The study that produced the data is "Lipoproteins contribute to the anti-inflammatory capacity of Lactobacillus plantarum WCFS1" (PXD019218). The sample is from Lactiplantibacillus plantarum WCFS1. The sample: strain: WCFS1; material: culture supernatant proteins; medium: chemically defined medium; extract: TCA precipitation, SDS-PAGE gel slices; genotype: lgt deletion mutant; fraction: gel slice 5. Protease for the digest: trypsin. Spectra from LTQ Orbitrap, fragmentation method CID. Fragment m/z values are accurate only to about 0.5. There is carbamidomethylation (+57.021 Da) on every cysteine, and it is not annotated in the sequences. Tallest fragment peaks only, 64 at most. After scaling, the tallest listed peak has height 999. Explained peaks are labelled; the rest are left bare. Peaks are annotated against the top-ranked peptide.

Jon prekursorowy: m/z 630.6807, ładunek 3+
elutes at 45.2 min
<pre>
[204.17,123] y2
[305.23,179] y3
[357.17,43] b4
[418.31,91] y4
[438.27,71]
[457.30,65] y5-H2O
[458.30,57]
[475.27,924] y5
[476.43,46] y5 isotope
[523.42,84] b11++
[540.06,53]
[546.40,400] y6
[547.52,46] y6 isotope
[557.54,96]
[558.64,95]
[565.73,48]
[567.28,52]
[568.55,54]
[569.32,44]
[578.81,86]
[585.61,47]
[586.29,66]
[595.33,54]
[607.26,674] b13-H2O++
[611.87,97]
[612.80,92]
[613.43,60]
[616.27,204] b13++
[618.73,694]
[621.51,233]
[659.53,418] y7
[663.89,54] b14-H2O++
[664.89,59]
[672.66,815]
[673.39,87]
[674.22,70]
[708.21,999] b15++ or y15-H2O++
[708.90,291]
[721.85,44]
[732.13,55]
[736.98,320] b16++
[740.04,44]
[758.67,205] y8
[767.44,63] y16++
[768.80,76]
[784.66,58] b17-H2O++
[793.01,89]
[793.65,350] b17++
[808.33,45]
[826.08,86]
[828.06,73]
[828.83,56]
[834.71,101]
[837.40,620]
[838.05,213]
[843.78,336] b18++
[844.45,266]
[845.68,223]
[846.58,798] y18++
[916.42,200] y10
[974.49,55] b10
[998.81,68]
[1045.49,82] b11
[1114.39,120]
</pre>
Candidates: {"VVSATSTNDVASVLAGLTGK": "firm, 99%"}
Modifications: none | Formula: C80H140N22O30 | Mass error: +5.1 ppm | Share of listed intensity explained: 55% | Bond coverage: 11 of 19 | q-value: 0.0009 | Organism: Lactiplantibacillus plantarum | Measured neutral mass: 1889.020 Da